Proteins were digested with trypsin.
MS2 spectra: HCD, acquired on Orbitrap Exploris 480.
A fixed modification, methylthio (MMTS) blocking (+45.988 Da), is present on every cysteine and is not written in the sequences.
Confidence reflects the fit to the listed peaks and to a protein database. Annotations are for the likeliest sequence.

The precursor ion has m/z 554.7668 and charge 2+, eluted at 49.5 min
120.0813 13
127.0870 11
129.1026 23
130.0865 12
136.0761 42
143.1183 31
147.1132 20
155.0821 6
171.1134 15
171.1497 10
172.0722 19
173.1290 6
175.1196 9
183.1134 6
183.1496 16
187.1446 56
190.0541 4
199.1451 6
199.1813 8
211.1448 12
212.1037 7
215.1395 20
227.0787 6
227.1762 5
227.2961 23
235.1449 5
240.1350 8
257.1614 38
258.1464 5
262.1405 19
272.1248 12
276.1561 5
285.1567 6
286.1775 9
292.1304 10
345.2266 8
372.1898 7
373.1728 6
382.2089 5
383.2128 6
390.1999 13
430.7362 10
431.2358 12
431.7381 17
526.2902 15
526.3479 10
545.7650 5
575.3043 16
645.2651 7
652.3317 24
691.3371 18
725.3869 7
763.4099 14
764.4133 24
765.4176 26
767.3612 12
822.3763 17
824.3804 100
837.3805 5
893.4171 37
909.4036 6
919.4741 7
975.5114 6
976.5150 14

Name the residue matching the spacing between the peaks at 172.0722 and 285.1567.
A gap of 113.0845 fits leucine or isoleucine (L/I), residue mass 113.0841.

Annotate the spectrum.
147.1132 [y1], 262.1405 [y2], 390.1999 [y3], 652.3317 [y5], 767.3612 [y6], 824.3804 [y7], 172.0722 [b3], 285.1567 [b4], 129.1026 [y1-H2O], 130.0865 [y1-NH3], 372.1898 [y3-H2O], 373.1728 [y3-NH3], 257.1614 [a4], 545.7650 [prec-H2O 2+], 272.1248 [internal GDV], 136.0761 [immonium Y]

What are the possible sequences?
GGGLGDVYQDK
Conf.: 99%

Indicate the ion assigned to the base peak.
The peak at m/z 824.3804 comes from y7, that is, the last 7 residues (GDVYQDK), charge 1+.